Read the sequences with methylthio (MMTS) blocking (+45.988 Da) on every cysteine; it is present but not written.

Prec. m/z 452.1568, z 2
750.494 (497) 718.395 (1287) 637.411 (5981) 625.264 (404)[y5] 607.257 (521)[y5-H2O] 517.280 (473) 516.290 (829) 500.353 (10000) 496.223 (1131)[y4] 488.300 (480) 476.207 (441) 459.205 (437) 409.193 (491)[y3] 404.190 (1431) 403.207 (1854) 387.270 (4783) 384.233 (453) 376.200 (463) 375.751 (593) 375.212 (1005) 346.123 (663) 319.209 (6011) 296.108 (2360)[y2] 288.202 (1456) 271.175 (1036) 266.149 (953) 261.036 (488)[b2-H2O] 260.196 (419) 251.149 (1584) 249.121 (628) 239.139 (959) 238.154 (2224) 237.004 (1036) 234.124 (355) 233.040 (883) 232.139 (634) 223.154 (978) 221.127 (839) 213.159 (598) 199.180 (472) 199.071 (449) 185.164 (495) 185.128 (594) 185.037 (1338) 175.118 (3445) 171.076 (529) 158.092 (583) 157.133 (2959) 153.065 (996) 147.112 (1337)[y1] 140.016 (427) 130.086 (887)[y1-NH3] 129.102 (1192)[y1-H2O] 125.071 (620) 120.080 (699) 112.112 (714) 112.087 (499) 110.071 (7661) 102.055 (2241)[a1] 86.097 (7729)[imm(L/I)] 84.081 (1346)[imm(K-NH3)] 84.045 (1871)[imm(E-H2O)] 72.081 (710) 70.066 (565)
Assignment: ECESLCK
Match probability: 99%
Error: -1.7 ppm; Share of listed intensity explained: 22%; Backbone bonds with an ion: 5 of 6; Species: Saccharomyces cerevisiae; Order taken from the database: E1-C2

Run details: Taxonomy: Saccharomyces cerevisiae. Experimental condition: material: whole cell lysate, affinity pulldown eluate; medium: YPD; time: mid-exponential phase. Cleaved with trypsin. Note that the instrument was Q Exactive.